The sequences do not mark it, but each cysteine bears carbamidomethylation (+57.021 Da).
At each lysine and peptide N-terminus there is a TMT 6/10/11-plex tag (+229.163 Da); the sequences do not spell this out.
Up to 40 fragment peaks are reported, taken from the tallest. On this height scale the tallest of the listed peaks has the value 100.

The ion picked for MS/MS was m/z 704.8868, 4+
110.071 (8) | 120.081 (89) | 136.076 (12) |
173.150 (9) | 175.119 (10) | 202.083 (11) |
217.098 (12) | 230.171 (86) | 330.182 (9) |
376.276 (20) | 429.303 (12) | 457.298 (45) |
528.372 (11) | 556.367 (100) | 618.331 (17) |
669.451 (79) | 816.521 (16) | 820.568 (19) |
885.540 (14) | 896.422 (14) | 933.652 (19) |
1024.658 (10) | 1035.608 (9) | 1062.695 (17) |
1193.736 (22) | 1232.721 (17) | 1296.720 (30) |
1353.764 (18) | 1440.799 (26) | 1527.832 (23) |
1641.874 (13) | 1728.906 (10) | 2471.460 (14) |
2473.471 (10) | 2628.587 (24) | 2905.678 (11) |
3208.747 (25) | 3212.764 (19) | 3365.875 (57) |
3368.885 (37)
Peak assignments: imm F 120.081, int. NS 202.083, cleaved tag 230.171, y1+ 376.276, a3+ 429.303, b3+ 457.298, a4+ 528.372, b4+ 556.367, b5+ 669.451, b6+ 816.521, y3+ 820.568, b7-H2O+ 885.540, y4+ 933.652, y5+ 1062.695, y6+ 1193.736, y7+ 1353.764, y8+ 1440.799, y9+ 1527.832, y10+ 1641.874, y11+ 1728.906
Proposed peptide: GGLVLFSANSNSSCMELSKK, probability 99%
Explained intensity: 65% | Bonds covered: 14 of 19 | Protein: Phosphoribosyl pyrophosphate synthase-associated protein 2 (PRPSAP2, O60256) | Location: 18-37 | Neutral mass: 2815.518 Da | Residues whose order the peaks leave open: G1-L3, S7-N9, S18-K19

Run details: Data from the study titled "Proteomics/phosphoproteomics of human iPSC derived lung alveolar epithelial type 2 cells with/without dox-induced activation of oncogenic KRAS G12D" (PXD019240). Organism of origin: Homo sapiens. Sample details: strain: iPSC line with NKX2-1 GFP and SFTPC tdTomato reporters; material: iPSC-derived alveolar epithelial type 2 cells; genotype: doxycycline-inducible KRAS G12D in AAVS1; extract: whole proteome; tmt mix: doxycycline vs vehicle. Digestion was done with trypsin. What were the spectra measured on? Q Exactive HF-X. Where isotope peaks gave a fragment's charge, it was converted to its singly charged m/z.